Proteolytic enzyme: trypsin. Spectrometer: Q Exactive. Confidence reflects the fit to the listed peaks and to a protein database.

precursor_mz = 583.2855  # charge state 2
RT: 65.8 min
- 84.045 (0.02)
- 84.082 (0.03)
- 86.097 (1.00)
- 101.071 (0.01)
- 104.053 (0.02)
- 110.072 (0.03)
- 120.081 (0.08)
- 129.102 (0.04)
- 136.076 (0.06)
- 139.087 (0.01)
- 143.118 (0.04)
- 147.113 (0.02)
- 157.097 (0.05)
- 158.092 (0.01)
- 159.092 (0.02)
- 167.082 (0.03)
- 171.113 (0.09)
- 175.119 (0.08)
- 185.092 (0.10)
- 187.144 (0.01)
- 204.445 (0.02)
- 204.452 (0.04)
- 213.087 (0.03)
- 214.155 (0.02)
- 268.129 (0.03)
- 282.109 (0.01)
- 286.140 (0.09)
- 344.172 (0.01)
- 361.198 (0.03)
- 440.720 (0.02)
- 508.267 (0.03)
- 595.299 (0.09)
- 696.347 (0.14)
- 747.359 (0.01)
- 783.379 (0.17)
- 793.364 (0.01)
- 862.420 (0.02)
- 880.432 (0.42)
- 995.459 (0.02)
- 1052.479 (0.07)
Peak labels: 86.097: L/I immonium | 120.081: F immonium | 143.118: a2 | 157.097: internal PS-CO | 158.092: y1-NH3 | 159.092: W immonium | 167.082: internal PS-H2O | 171.113: b2 | 175.119: y1 | 185.092: internal PS | 213.087: internal DP | 268.129: b3-H2O | 286.140: b3 | 344.172: y2-NH3 | 361.198: y2 | 440.720: y7++ | 508.267: y3 | 595.299: y4 | 696.347: y5 | 783.379: y6 | 862.420: y7-H2O | 880.432: y7 | 995.459: y8 | 1052.479: y9
Suggested sequence: IGDPSTSFWR - 0.99
Mods: none
Theoretical neutral mass: 1164.5564 Da
Precursor mass error: +0.1 ppm
Matched intensity: 88%
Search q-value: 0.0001